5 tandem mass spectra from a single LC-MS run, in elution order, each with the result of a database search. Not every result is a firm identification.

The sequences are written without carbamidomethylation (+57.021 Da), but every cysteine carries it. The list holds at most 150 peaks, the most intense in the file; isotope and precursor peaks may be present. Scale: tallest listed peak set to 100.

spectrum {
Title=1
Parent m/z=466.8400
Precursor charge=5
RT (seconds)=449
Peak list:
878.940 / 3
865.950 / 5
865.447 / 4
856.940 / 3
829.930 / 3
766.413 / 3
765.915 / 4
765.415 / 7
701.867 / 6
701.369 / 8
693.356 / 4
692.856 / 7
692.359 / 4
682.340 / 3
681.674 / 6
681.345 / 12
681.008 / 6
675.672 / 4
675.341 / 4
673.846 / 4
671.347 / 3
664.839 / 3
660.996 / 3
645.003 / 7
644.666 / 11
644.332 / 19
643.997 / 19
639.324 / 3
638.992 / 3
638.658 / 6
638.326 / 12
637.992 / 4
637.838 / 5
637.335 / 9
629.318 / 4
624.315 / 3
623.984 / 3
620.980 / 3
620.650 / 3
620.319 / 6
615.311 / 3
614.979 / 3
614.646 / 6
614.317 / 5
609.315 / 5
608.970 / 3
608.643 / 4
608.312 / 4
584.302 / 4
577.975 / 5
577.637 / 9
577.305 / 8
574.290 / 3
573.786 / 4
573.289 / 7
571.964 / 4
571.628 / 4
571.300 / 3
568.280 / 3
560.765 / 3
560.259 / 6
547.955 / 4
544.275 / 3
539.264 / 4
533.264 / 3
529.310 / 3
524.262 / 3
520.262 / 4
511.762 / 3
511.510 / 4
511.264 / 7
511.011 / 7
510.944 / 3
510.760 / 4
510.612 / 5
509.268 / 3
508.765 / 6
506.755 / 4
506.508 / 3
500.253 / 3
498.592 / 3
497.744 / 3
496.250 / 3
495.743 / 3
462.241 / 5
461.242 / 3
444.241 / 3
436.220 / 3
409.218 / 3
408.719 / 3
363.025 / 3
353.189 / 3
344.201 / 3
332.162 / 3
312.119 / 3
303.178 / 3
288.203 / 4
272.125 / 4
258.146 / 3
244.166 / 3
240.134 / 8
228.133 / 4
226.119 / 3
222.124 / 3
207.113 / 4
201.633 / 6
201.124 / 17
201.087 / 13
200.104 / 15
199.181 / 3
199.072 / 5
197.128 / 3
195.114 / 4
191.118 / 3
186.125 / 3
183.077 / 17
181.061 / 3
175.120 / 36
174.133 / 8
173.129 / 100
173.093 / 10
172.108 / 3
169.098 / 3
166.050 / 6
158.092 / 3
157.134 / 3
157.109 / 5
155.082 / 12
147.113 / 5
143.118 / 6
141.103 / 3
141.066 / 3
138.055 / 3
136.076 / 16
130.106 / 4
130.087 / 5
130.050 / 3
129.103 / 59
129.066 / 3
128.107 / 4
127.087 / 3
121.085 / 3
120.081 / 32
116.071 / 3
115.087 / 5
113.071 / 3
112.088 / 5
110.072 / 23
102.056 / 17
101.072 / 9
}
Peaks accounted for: y1 +R at 175.120, y3++ +AR at 201.633, y5++ +RE at 344.201, y7++ +AE at 444.241, y8++ +E at 508.765, y9++ +E at 573.289, y10++ +K at 637.335, y11++ +Q at 701.369, y12++ +K at 765.415, y12+++ at 510.612, y13++ +E at 829.930, y14++ +A at 865.447, y14+++ at 577.305, y15+++ +E at 620.319, y16+++ +A at 643.997, b2 +SL at 201.124, y1-H2O at 157.109, y1-NH3 at 158.092, y8-NH3++ at 500.253, y11-H2O++ at 692.359, y11-NH3++ at 692.856, y14-NH3++ at 856.940, b10-H2O++ at 520.262, b11-H2O++ at 584.302, a2 at 173.129, a3 at 244.166, int(AQ[Deamidated]A) at 272.125, immonium Q at 101.072, immonium E at 102.056, immonium R-NH3 at 112.088, a2 isotope at 174.133, y8++ isotope at 509.268, y12+++ isotope at 510.944, y9++ isotope at 573.786, y9++ 2nd isotope at 574.290, y14+++ isotope at 577.637, y14+++ 2nd isotope at 577.975, y15+++ isotope at 620.650, y15+++ 2nd isotope at 620.980, y10++ isotope at 637.838, y16+++ isotope at 644.332, y16+++ 2nd isotope at 644.666, y16+++ 3rd isotope at 645.003, y11-NH3++ isotope at 693.356, y11++ isotope at 701.867, y12++ isotope at 765.915, y12++ 2nd isotope at 766.413, y14++ isotope at 865.950
Leading candidate: SLAQ[Deamidated]AEAEKQKEEAEREARR 95%
Monoisotopic mass: 2329.1622 Da
Residues the ladder does not order: S1-L2, A3-Q4, A14-E15, R16-E17, A18-R19

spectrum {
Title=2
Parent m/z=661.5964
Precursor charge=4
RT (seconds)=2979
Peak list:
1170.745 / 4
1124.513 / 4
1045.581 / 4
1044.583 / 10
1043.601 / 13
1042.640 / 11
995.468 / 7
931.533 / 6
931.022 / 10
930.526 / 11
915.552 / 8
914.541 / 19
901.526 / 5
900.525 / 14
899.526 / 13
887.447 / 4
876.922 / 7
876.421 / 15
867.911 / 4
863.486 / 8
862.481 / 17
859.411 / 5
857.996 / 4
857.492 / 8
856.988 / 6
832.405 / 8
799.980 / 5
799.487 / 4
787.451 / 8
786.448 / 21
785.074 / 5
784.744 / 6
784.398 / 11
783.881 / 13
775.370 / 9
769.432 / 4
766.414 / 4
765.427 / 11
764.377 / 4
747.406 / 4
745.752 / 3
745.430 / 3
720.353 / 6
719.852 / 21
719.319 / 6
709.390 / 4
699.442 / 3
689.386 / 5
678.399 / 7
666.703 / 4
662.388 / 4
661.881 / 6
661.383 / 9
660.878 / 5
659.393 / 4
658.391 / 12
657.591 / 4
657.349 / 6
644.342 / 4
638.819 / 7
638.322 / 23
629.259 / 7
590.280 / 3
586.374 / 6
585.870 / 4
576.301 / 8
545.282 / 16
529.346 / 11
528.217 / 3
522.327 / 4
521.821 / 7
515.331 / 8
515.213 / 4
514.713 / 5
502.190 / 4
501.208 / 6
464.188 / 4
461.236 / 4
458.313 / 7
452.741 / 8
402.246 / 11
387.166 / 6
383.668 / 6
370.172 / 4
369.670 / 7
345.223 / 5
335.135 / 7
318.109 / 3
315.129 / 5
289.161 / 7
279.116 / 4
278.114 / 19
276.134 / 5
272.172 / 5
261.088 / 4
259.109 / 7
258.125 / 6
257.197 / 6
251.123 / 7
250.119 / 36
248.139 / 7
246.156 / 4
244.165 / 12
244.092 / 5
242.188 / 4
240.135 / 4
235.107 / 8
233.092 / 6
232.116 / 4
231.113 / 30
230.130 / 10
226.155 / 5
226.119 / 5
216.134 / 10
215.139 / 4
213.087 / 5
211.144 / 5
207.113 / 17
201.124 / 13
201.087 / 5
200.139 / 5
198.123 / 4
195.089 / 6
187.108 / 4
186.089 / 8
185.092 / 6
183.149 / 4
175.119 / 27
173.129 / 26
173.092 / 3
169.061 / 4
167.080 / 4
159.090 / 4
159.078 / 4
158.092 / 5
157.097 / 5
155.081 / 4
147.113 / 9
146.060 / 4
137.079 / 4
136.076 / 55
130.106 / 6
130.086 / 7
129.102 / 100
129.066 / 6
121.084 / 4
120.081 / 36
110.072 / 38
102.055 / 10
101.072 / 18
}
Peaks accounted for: y1 +R at 175.119, y2 +A at 246.156, y3 +V at 345.223, y4 +L at 458.313, y5 +A at 529.346, y6 +E at 658.391, y7 +Q at 786.448, y8 +K at 914.541, y9 +K at 1042.640, y9++ at 521.821, y10 +K at 1170.745, y10++ at 585.870, y15++ at 856.988, y16++ +F at 930.526, y20+++ at 747.406, b2 +QF at 276.134, y1-NH3 at 158.092, b2-H2O at 258.125, b2-NH3 at 259.109, b3-NH3 at 387.166, b4-H2O at 501.208, b4-NH3 at 502.190, b7-H2O++ at 383.668, b9-H2O++ at 514.713, a1 at 101.072, a2 at 248.139, int(DAG) at 244.092, int(QDA) at 315.129, immonium E at 102.055, immonium H at 110.072, immonium F at 120.081, immonium F isotope at 121.084, b9-H2O++ isotope at 515.213, y9++ isotope at 522.327, y10++ isotope at 586.374, y6 isotope at 659.393, y7 isotope at 787.451, y15++ isotope at 857.492, y15++ 2nd isotope at 857.996, y8 isotope at 915.552, y16++ isotope at 931.022
Leading candidate: QFQDAGHFDAENIKKKQEALVAR 99%
Monoisotopic mass: 2642.3565 Da
Residues the ladder does not order: Q1-F2, D4-H7, D9-I13

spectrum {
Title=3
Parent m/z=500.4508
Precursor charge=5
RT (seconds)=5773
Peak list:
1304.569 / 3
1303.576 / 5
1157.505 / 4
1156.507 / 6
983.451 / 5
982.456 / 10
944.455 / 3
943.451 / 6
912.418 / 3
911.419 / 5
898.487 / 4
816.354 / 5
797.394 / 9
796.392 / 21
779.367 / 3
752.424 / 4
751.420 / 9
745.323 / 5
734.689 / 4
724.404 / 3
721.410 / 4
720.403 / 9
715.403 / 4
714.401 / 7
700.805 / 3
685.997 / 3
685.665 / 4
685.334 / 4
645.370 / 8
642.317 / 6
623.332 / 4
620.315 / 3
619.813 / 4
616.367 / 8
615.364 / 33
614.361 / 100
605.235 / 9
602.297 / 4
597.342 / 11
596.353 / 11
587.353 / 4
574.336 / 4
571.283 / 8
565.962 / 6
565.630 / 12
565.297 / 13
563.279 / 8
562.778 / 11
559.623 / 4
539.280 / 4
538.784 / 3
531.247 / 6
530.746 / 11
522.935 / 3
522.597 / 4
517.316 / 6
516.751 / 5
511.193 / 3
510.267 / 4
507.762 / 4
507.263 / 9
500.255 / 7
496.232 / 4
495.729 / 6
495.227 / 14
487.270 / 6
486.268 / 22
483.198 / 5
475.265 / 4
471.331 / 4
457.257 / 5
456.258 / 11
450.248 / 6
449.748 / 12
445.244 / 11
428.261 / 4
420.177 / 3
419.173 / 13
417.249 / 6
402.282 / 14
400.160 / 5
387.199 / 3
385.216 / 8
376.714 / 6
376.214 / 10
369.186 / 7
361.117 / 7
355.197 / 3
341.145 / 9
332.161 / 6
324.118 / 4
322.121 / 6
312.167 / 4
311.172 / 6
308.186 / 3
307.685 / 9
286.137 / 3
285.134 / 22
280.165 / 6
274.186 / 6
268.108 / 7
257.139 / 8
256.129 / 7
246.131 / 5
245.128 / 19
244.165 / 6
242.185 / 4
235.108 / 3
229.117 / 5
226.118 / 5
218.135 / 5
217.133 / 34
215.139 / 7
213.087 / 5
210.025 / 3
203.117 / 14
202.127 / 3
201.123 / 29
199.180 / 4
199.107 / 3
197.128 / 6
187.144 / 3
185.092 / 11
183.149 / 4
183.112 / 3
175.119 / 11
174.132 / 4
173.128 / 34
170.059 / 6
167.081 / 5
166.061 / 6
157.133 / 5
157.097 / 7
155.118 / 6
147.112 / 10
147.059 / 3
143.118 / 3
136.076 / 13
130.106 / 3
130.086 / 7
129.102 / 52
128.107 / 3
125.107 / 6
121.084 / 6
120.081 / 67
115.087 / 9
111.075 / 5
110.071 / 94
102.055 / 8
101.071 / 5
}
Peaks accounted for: y1 +K at 147.112, y3 +RV at 402.282, y5 +PD at 614.361, y5++ at 307.685, y6 +H at 751.420, y6++ at 376.214, y7 +F at 898.487, y7++ at 449.748, y8++ +D at 507.263, y10++ +PQ at 619.813, y14+++ at 565.297, b1 +[Carbamyl]-L at 157.097, y1-NH3 at 130.086, y5-H2O at 596.353, y9-NH3++ at 562.778, b2-H2O at 226.118, b17-H2O++ at 982.456, a1 at 129.102, int(SP-H2O) at 167.081, int(SP) at 185.092, int(DI-CO) at 201.123, int(PD) at 213.087, int(PF-CO) at 217.133, int(DI) at 229.117, int(PF) at 245.128, int(FH-CO) at 257.139, int(FH) at 285.134, int(SPF) at 332.161, int(PQD) at 341.145, int(PDR) at 369.186, int(DIR) at 385.216, int(DFH) at 400.160, int(ADIR) at 456.258, immonium Q at 101.071, immonium H at 110.071, immonium F at 120.081, immonium H isotope at 111.075, immonium F isotope at 121.084, a1 isotope at 130.106, int(DI-CO) isotope at 202.127, int(PF-CO) isotope at 218.135, int(PF) isotope at 246.131, int(FH) isotope at 286.137, y5++ isotope at 308.186, y6++ isotope at 376.714, y7++ isotope at 450.248, int(ADIR) isotope at 457.257, y8++ isotope at 507.762, y9-NH3++ isotope at 563.279, y14+++ isotope at 565.630, y14+++ 2nd isotope at 565.962, y5 isotope at 615.364, y5 2nd isotope at 616.367, y10++ isotope at 620.315, y6 isotope at 752.424
Leading candidate: [Carbamyl]-LSPFMADIRDAPQDFHPDRVK 99%
Monoisotopic mass: 2497.2172 Da
Residues the ladder does not order: S2-D7, I8-A11, P12-Q13, P17-D18, R19-V20

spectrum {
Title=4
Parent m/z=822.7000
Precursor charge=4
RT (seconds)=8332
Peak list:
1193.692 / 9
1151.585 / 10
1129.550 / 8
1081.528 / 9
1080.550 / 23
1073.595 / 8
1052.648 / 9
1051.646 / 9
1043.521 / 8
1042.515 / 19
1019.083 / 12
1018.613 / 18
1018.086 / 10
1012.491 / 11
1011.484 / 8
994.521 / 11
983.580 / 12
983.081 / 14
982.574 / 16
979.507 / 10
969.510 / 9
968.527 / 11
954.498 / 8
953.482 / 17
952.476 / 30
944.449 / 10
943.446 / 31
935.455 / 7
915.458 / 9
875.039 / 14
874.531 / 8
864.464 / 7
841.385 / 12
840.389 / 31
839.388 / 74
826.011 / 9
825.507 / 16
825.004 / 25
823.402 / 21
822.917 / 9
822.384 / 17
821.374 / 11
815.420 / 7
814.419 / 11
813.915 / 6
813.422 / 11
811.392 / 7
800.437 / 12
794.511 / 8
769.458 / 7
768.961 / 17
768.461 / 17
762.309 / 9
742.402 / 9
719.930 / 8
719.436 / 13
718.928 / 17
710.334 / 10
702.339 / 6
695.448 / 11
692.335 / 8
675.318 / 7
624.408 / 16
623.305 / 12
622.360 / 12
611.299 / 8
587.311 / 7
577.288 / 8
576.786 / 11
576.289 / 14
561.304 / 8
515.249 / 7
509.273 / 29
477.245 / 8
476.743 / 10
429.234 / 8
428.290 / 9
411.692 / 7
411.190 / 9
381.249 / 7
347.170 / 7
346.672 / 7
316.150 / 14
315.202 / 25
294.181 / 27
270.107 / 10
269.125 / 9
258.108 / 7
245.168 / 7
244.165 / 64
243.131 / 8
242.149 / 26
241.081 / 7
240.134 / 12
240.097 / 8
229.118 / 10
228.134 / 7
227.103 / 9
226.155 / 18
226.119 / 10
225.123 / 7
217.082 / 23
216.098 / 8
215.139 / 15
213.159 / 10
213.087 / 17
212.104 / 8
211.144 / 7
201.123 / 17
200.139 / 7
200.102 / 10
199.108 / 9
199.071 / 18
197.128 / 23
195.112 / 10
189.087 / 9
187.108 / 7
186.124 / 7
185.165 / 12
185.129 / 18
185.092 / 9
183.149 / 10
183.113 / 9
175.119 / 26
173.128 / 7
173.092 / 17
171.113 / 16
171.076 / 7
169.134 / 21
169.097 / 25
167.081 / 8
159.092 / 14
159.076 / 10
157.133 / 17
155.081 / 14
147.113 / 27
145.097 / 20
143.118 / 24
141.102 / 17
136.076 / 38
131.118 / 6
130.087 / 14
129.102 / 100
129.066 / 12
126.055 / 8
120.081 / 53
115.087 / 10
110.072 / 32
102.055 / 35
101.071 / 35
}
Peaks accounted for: y1 +K at 147.113, y2 +P at 244.165, y3 +A at 315.202, y4 +I at 428.290, y6 +PV at 624.408, y7 +A at 695.448, y8 +V at 794.511, y10 +EK at 1051.646, y14++ at 718.928, y15++ +V at 768.461, y16++ +L at 825.004, y17++ +V at 874.531, y19++ +SE at 982.574, y20++ +A at 1018.086, b2 +TA at 173.092, y1-H2O at 129.102, y1-NH3 at 130.087, y2-H2O at 226.155, b2-H2O at 155.081, a2 at 145.097, a3 at 242.149, int(AAD) at 258.108, int(PPV) at 294.181, int(SEV) at 316.150, int(APVI) at 381.249, int(SEVL) at 429.234, int(PPVTN) at 509.273, immonium E at 102.055, y2 isotope at 245.168, y15++ isotope at 768.961, y15++ 2nd isotope at 769.458, y16++ isotope at 825.507, y16++ 2nd isotope at 826.011, y17++ isotope at 875.039, y19++ isotope at 983.081, y19++ 2nd isotope at 983.580, y10 isotope at 1052.648
Leading candidate: TAPPVTNNSEIQ[Deamidated]ASEVLVAADKEKVAPVIAPK 30%; alternatively TAPPVTN[Deamidated]NSEIQASEVLVAADKEKVAPVIAPK 25%; alternatively TAPPVTNN[Deamidated]SEIQASEVLVAADKEKVAPVIAPK 25%; alternatively TAPPVTNNSEIQASEVLVAADKEKVAPVIAPK selected as M+1 10%

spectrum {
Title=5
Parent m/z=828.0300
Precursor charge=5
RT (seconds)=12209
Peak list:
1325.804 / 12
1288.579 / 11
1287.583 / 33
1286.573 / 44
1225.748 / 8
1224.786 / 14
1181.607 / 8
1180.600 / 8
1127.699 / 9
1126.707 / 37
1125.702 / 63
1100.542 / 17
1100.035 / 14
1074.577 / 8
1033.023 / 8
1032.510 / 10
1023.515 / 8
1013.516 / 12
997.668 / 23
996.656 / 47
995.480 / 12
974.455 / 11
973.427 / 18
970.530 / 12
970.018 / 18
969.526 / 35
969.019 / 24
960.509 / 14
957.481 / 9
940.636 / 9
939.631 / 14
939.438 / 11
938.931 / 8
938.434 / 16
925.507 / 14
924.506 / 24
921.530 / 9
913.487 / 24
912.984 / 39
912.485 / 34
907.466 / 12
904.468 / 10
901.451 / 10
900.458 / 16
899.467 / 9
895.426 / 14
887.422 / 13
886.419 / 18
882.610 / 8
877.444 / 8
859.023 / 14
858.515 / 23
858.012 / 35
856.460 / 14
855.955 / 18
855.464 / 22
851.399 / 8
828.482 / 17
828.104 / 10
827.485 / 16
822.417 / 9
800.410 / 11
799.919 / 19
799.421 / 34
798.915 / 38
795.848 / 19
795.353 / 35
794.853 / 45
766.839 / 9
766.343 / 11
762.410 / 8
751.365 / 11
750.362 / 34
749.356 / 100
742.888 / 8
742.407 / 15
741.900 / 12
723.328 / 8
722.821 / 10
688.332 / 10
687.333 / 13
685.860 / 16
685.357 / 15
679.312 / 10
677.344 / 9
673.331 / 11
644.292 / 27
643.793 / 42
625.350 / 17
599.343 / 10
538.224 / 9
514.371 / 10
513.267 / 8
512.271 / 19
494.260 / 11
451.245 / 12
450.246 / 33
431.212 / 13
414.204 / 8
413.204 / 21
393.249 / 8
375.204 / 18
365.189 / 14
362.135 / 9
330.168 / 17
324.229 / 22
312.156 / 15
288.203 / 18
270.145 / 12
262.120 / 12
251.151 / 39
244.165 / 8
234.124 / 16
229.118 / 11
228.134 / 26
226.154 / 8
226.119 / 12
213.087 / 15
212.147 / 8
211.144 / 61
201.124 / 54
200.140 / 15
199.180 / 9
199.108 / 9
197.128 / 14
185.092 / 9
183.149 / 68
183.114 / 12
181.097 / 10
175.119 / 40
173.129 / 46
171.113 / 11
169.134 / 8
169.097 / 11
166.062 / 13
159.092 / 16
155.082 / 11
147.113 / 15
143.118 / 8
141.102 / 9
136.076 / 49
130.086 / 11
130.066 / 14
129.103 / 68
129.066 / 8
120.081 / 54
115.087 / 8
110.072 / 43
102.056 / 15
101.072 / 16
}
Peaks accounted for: y1 +R at 175.119, y3 +FQ at 450.246, y6 +PSD at 749.356, y7 +H at 886.419, y11 at 1286.573, y11++ at 643.793, y12++ +A at 679.312, y13++ +S at 722.821, y14++ +S at 766.343, y15++ +G at 794.853, y16++ +L at 851.399, y18++ +SS at 938.434, y21++ +PIL at 1100.035, b2 +IH at 251.151, b3 +N at 365.189, b4 +F at 512.271, b5 +L at 625.350, b8 +KGN at 924.506, b13++ at 685.357, b14++ +L at 741.900, b15++ +N at 798.915, b16++ +L at 855.464, b17++ +N at 912.485, b18++ +I at 969.019, b4-H2O at 494.260, b8-NH3 at 907.466, b18-NH3++ at 960.509, int(IPI) at 324.229, int(NFL) at 375.204, int(PSESH) at 538.224, immonium Q at 101.072, immonium E at 102.056, immonium H at 110.072, immonium F at 120.081, y3 isotope at 451.245, y11++ isotope at 644.292, b13++ isotope at 685.860, y13++ isotope at 723.328, b14++ isotope at 742.407, y6 isotope at 750.362, y6 2nd isotope at 751.365, y14++ isotope at 766.839, y15++ isotope at 795.353, y15++ 2nd isotope at 795.848, b15++ isotope at 799.421, b15++ 2nd isotope at 799.919, y7 isotope at 887.422, b17++ isotope at 912.984, b17++ 2nd isotope at 913.487, b8 isotope at 925.507, y18++ isotope at 938.931, y18++ 2nd isotope at 939.438, b18++ isotope at 969.526, y21++ isotope at 1100.542, y11 isotope at 1287.583, y11 2nd isotope at 1288.579
Leading candidate: IHNFLKGNPGFSGLNLNIPILSSLGSSAPSESHPSDFQR selected as M+1 90%
Monoisotopic mass: 4134.0923 Da
Residues the ladder does not order: I1-H2, K6-N8, P9-G13, P19-L21, P29-S32, P34-D36, F37-Q38

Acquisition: The origin of the sample is Homo sapiens. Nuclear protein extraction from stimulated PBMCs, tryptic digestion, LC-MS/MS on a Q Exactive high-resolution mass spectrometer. The sample: material: peripheral blood mononuclear cells; treatment: inflammatory stimulation; extract: nuclear proteins; method: Q Exactive LC-MS/MS. The digestion used trypsin. The fragments were produced by HCD.